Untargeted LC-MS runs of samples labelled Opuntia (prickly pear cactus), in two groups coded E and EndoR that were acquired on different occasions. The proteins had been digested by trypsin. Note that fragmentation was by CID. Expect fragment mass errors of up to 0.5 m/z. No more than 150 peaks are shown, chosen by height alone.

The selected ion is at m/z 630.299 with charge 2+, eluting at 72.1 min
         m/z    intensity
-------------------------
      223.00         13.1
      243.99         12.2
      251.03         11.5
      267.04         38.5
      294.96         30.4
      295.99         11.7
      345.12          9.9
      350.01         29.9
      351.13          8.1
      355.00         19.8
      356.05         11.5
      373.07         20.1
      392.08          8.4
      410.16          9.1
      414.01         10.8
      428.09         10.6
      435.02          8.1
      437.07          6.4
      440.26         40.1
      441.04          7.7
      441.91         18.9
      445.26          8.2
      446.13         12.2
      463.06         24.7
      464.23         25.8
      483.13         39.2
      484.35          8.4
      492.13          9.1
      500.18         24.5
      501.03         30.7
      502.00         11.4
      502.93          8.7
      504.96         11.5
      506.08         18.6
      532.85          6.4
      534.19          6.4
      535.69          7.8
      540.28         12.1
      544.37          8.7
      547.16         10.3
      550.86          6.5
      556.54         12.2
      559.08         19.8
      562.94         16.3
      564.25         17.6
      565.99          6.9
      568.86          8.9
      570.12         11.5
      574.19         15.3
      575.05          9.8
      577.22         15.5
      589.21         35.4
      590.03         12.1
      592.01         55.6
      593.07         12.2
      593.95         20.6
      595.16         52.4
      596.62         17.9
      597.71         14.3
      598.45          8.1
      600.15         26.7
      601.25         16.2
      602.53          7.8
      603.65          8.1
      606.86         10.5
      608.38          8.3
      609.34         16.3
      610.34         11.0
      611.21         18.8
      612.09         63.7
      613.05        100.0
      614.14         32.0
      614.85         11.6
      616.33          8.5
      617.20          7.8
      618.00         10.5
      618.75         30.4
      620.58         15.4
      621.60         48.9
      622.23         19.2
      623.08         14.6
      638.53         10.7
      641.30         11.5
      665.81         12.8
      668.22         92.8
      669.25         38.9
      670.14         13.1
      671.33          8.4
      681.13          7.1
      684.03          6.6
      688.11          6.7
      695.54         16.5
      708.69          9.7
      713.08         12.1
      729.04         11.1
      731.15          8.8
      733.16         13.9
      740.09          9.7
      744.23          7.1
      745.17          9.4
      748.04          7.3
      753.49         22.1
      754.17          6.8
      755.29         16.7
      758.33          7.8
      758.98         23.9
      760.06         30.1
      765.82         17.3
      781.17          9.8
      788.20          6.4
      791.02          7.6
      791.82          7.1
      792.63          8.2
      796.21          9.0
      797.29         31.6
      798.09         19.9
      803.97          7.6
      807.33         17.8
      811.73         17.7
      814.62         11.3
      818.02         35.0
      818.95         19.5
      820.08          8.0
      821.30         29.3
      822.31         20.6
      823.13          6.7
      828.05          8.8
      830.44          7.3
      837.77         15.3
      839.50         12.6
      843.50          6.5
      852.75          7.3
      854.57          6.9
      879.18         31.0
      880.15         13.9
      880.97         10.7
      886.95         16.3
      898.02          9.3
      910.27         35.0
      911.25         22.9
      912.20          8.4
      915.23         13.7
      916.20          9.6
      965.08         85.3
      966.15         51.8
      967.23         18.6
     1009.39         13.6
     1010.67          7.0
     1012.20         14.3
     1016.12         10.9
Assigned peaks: 243.99 y2, 373.07 y3, 501.03 y4, 818.02 y6, 965.08 y7, 483.13 y7²⁺, 294.96 b2, 441.91 b3, 758.98 b5, 1016.12 b7, 267.04 a2, 414.01 a3, 502.00 y4 isotope, 818.95 y6 isotope, 966.15 y7 isotope
Best match: FFFWMQEPK
Reliability: good
Modifications: none; Cleavages seen: 5 of 8; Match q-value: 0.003; Precursor neutral mass: 1258.583 Da; Residues whose order the peaks leave open: W4-M5, P8-K9